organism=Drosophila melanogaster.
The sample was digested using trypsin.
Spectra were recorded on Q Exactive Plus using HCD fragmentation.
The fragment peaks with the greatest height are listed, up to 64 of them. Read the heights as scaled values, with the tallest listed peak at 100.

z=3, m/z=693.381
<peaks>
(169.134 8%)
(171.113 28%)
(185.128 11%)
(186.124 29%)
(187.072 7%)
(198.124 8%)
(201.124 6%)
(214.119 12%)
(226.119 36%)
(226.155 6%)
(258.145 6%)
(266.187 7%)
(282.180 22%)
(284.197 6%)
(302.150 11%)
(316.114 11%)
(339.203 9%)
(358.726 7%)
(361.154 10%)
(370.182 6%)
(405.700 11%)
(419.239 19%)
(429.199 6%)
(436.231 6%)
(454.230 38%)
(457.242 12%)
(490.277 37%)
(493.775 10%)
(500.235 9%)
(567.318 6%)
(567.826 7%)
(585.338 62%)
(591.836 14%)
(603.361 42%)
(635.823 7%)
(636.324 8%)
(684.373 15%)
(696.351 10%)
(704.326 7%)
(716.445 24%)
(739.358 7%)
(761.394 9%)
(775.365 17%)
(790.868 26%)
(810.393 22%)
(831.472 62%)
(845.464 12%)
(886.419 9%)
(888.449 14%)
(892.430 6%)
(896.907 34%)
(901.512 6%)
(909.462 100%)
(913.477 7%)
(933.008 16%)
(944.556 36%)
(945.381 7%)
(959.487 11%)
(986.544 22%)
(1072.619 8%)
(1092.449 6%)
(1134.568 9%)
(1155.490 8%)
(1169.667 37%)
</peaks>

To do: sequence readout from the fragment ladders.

The 3+ precursor ion, m/z 693.381, has neutral mass 2077.121 Da.

y series, read from the C-terminus, starting from water plus a proton (19.018):
y1 185.128: +166.110 = R(+10.01)
y2 282.180: +97.052 = P
y3 419.239: +137.059 = H
y4 490.277: +71.038 = A
y5 603.361: +113.084 = L/I
y6 716.445: +113.084 = L/I
y7 831.472: +115.027 = D
y8 944.556: +113.084 = L/I
y9 1072.619: +128.063 = Q
y10 1169.667: +97.048 = P
Mass difference, last y ion to MH+: 908.46 = a gap of unknown composition

Series: b; read from: N-terminus; start: a proton (1.007):
b2 214.119: +213.112 = a gap that could be G + R, or N + V
b3 361.154: +147.035 = M(+15.99)
b(n) 739.358: +378.204 = a gap of unknown composition
b(n) 810.393: +71.035 = A
b(n) 909.462: +99.069 = V
b(n) 1134.568: +225.106 = a gap that could be P + Q

Sequence with mass gaps: <gap 213.112>M[+15.9949]<gap 378.204>AVPQLDLLAHPR[+10.0083]. Any L could be I.

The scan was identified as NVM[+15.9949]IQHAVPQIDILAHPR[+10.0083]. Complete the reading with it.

- NV: calculated 213.111, observed 213.112
- IQH: calculated 378.202, observed 378.204
Peptide mass: 2077.113 Da (calculated).

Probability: 99%
Ions assigned: 171.113 = int(AV), 185.128 = y1, 186.124 = a2, 198.124 = int(PQ-CO), 214.119 = b2, 226.119 = int(PQ), 282.180 = y2, 339.203 = int(PQI), 358.726 = y6++, 361.154 = b3, 370.182 = b6++, 405.700 = b7++, 419.239 = y3, 436.231 = int(QHAV), 454.230 = int(PQID), 490.277 = y4, 567.318 = int(PQIDI), 585.338 = y10++, 603.361 = y5, 716.445 = y6, 739.358 = b6, 810.393 = b7, 831.472 = y7, 845.464 = b8-CH4SO, 892.430 = b8-NH3, 909.462 = b8, 933.008 = y16++, 944.556 = y8, 1072.619 = y9, 1134.568 = b10, 1169.667 = y10